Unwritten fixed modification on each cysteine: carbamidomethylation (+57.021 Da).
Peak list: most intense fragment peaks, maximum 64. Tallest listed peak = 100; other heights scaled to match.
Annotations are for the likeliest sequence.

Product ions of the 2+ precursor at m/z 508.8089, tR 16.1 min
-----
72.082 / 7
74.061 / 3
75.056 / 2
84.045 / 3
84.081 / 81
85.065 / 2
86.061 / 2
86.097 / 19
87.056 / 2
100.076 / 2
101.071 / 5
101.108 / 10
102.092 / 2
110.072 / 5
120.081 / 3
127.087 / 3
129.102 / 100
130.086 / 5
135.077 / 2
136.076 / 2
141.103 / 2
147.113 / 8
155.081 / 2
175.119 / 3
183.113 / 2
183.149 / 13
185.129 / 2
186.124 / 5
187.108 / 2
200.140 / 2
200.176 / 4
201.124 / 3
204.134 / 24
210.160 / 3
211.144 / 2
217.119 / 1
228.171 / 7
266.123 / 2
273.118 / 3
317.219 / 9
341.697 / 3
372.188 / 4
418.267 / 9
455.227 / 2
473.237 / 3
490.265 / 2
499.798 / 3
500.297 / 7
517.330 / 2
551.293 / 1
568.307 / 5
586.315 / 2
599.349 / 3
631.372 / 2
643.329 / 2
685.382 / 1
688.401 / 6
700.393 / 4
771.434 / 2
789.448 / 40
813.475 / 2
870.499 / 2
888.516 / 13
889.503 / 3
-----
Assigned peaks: y1 147.113; y2 204.134; y3 317.219; y4 418.267; y5 517.330; y6 631.372; y7 688.401; y8 789.448; y9 888.516; b2 228.171; b6 599.349; b7 700.393; b8 813.475; b9 870.499; y1-H2O 129.102; y1-NH3 130.086; y2-H2O 186.124; y2-NH3 187.108; y8-H2O 771.434; b2-H2O 210.160; b2-NH3 211.144; b7-H2O++ 341.697; a1 101.108; a2 200.176; precursor-H2O++ 499.798; precursor-NH3++ 500.297; int. VT-H2O 183.113; int. VT 201.124; int. TGN 273.118; int. VTGN 372.188; V immonium 72.082; T immonium 74.061; K-NH3 immonium 84.081; L/I immonium 86.097; N immonium 87.056
Best candidate: KVTGNVTLGK [confident]
Modified residues: none; Precursor mass error: +0.6 ppm; Cleavages seen: 9 of 9; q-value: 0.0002; Species: Anaerostipes caccae; Observed mass: 1015.603 Da; Stretches of unproven order: none

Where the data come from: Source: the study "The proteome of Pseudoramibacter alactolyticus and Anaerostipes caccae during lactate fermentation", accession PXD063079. The study covers Anaerostipes caccae and Pseudoramibacter alactolyticus. Recorded for this sample: material: cells; time: mid-exponential phase. The enzyme used for digestion was trypsin. Mass spectrometer Q Exactive, fragmentation HCD.